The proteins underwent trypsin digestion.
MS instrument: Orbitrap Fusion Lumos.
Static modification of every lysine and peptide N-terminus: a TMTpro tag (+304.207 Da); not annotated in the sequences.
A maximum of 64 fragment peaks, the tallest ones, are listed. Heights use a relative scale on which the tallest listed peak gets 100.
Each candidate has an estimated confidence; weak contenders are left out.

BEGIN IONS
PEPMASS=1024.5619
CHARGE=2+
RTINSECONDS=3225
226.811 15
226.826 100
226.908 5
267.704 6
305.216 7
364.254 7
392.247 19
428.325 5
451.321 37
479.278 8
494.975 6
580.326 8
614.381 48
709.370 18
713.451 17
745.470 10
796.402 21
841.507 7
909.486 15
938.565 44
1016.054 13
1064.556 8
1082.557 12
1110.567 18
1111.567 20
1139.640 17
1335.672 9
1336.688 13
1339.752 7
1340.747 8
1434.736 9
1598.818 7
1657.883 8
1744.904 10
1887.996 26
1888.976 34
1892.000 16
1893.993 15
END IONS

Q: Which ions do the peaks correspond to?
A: 451.321 is y1+ +K, 614.381 is y2+ +Y, 713.451 is y3+ +V, 841.507 is y5+ +GA, 938.565 is y6+ +P, 1139.640 is y8+ +NS, 1339.752 is y10+ +SL, 392.247 is b1+ +S, 479.278 is b2+ +S, 580.326 is b3+ +T, 709.370 is b4+ +E, 796.402 is b5+ +S, 909.486 is b6+ +L, 1110.567 is b8+ +NS, 1335.672 is b11+ +PGA, 1434.736 is b12+ +V, 364.254 is a1+, 1016.054 is prec-NH3++, 305.216 is cleaved tag, 1111.567 is b8+ 13C, 1340.747 is y10+ 13C

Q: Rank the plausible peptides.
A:
  SSTESLNSPGAVYK | 99%

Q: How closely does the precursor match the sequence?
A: Error +0.5 ppm vs. calculated m/z 1024.5614.